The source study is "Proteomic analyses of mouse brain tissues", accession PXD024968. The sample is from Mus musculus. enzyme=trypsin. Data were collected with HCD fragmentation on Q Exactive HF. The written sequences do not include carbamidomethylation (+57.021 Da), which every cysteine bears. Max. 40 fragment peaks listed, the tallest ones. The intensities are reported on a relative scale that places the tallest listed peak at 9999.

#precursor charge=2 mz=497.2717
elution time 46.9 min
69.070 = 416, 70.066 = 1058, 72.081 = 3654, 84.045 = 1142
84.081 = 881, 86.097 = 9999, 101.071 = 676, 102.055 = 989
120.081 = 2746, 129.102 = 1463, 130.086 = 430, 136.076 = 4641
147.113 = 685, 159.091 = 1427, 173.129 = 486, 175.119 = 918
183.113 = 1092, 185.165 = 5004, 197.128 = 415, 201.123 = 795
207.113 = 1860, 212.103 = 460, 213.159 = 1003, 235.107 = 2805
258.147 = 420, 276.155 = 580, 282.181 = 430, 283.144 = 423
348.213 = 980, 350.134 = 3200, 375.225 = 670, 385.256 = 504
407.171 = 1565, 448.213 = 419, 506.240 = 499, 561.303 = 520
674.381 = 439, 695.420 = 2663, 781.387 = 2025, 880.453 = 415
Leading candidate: IVGYWVEK - 0.99
PTMs: none
Calculated mass: 992.5331 Da
Precursor error: -4.3 ppm
Backbone bonds with an ion: 6 of 7
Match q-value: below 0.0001
Protein: Titin (Ttn, A2ASS6)
Residues: 30661-30668
Species: Mus musculus
Neutral mass: 992.529 Da
Stretches of unproven order: G3-Y4
Ion assignments:
Imm-V	72.081
Imm-E-H2O	84.045
Imm-K-NH3	84.081
Imm-L/I	86.097
Imm-E	102.055
y1-H2O	129.102
y1-NH3	130.086
Imm-Y	136.076
y1	147.113
Imm-W	159.091
a2	185.165
b2	213.159
y2-H2O	258.147
y2	276.155
y3	375.225
internal GYW	407.171
internal VGYW	506.240
y4	561.303
y6	781.387
y7	880.453